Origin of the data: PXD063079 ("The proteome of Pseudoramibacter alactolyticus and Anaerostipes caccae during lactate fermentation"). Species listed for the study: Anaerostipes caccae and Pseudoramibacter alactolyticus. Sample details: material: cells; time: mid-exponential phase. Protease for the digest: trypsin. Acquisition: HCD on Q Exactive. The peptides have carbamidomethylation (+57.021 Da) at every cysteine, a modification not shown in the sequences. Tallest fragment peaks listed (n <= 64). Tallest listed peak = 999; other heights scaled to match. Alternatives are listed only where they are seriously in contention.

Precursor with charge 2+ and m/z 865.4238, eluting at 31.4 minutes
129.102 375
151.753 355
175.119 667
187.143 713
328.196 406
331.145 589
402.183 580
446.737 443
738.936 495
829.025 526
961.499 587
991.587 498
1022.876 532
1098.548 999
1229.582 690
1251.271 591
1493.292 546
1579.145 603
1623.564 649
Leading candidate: GLCAVMHTDELQTVR
ID confidence: 90%
Other possibilities: nothing close
Modifications: only the fixed ones; Chemical formula: C71H120N22O24S2; Precursor mass error: +2.5 ppm; Share of listed intensity explained: 38%; Backbone bonds with an ion: 6 of 14; Organism: Pseudoramibacter alactolyticus; Measured neutral mass: 1728.833 Da
Identified fragments: y1 (175.12) | b3 (331.15) | b4 (402.18) | y8 (961.50) | y9 (1098.55) | y10 (1229.58)